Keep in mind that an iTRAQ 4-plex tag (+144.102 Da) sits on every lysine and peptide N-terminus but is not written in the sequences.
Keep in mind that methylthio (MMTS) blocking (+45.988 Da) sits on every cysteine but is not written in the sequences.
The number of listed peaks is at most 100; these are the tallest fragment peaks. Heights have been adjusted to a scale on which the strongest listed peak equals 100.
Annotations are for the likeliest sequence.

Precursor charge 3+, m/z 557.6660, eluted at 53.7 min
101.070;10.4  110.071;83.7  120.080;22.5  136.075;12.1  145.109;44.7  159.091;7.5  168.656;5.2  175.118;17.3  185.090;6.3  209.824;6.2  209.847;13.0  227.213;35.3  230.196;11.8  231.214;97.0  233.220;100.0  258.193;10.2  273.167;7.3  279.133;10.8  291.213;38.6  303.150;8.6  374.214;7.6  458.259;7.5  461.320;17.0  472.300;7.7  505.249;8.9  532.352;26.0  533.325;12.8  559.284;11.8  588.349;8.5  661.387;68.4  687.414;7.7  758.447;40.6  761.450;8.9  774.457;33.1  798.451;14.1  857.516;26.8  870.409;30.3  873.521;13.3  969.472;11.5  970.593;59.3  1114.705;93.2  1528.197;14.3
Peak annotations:
| m/z | ion |
|---|---|
| 291.213 | y1 +K |
| 461.320 | y3 +GL |
| 532.352 | y4 +A |
| 798.451 | y6 +HE |
| 273.167 | b1 +Q |
| 533.325 | b3 +LF |
| 661.387 | b4 +Q |
| 774.457 | b5 +L |
| 873.521 | b6 +V |
| 101.070 | imm. Q |
| 110.071 | imm. H |
| 120.080 | imm. F |
| 145.109 | intact tag |
Call: QLFQLVHEAGLK
Estimated probability: 0.99
Formula: C72[13C]6H127N19[15N]2O19; Share of listed intensity explained: 36%; Bond coverage: 8 of 11; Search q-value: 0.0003; Order taken from the database: L2-F3, H7-E8, G10-L11

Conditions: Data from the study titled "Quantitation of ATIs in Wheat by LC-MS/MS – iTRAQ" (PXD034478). Organisms in this study: Triticum aestivum and Triticum turgidum subsp. durum. The sample: material: wholemeal flour (grain); extract: total extractable protein (50% 1-propanol, Tris-HCl, DTT), tryptic peptides; itraq mix: control cultivar (114, 116) and ATI-silenced line (115, 117). Peptides were generated by digestion with trypsin. The spectra were recorded on Q Exactive HF.